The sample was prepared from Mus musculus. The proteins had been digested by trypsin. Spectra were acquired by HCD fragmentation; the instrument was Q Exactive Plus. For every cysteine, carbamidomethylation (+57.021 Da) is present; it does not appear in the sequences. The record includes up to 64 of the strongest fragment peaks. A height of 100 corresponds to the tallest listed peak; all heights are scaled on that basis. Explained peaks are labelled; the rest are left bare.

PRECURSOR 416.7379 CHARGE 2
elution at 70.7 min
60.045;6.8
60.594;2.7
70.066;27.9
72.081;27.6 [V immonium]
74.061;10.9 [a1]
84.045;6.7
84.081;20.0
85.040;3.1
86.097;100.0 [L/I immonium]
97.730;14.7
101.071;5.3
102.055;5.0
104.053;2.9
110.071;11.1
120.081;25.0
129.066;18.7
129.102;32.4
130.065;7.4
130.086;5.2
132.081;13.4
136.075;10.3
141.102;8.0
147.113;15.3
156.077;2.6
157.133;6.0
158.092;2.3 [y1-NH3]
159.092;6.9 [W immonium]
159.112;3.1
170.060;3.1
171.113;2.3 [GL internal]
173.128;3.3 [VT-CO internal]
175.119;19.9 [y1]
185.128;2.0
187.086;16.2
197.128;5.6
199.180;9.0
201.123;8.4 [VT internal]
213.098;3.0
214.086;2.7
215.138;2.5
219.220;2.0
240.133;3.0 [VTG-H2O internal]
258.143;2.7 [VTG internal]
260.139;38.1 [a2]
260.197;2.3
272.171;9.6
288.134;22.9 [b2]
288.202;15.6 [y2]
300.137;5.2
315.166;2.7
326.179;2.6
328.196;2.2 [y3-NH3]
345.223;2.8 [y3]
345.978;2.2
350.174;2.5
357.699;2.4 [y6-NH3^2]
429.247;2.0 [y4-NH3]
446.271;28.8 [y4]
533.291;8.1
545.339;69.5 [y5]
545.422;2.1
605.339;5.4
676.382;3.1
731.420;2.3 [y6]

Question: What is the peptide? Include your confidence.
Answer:
- TWVTGLR (99%)